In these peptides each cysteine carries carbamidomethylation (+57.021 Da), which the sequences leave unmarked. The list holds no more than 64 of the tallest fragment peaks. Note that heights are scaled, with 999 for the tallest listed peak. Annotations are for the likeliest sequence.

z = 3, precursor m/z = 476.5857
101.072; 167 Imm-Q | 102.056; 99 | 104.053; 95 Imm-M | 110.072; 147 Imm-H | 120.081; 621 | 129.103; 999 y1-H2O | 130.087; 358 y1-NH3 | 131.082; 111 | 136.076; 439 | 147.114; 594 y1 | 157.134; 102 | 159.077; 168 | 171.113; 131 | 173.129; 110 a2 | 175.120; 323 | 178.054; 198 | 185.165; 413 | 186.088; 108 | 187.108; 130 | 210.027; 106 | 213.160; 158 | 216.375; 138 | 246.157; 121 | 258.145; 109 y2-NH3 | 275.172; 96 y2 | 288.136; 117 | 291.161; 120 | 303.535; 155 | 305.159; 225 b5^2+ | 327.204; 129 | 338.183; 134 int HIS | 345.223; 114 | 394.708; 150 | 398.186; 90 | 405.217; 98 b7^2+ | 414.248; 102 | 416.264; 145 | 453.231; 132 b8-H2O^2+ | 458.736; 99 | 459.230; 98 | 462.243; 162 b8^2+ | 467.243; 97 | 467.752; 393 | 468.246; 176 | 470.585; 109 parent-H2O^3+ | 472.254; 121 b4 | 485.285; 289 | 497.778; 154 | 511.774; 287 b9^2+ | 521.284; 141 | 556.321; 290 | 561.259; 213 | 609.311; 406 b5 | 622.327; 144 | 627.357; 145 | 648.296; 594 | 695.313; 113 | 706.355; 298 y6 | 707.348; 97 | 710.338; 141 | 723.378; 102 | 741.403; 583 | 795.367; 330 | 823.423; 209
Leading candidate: TVRN[Deamidated]HISNVMQK
Chance of being right: 98%
Lower-ranked matches: none found
PTMs: deamidation on N4
Calculated mass: 1426.7351 Da
Residues whose order the peaks leave open: T1-N4

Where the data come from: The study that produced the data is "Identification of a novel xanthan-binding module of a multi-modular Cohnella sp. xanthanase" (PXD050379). The analysed material came from Cohnella sp. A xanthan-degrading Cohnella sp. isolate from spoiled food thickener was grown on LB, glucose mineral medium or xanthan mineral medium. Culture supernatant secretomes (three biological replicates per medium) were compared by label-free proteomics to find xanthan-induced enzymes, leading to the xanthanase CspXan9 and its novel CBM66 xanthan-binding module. The sample was digested using trypsin. The instrument was Q Exactive HF, and the fragmentation method was HCD.